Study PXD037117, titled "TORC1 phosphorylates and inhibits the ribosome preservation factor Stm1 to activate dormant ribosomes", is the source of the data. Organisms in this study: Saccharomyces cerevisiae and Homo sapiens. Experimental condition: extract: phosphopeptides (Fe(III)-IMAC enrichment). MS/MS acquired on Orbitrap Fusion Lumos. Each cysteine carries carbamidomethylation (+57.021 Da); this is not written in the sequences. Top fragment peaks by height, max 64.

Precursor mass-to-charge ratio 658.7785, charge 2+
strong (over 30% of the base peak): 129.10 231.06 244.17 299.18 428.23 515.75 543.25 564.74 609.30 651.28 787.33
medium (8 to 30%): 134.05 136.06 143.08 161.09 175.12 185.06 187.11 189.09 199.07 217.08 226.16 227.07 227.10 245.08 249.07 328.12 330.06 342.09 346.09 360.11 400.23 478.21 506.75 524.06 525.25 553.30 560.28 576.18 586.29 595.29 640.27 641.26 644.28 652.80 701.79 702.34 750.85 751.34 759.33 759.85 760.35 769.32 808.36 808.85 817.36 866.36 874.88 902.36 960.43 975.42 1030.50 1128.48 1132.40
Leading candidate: not identified
Measured neutral mass: 1315.542 Da